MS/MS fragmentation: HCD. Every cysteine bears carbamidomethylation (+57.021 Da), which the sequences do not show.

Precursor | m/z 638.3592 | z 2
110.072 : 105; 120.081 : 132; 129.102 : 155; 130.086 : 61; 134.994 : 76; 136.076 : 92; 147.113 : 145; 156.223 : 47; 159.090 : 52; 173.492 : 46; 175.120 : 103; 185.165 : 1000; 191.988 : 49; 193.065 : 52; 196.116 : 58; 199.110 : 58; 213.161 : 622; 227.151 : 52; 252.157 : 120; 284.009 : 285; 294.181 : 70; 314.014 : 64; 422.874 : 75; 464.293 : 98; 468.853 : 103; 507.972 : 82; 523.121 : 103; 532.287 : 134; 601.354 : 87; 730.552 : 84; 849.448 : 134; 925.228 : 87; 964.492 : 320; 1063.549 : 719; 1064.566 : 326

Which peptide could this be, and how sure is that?
* VIVDTFHGLFK - almost certain

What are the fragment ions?
185.165 (a2), 1063.549 (y9), 213.161 (b2), 964.492 (y8), 129.102 (y1-H2O), 147.113 (y1), 849.448 (y7), 532.287 (y9^2+), 120.081 (immonium F), 110.072 (immonium H), 464.293 (y4), 601.354 (y5), 294.181 (y2), 130.086 (y1-NH3)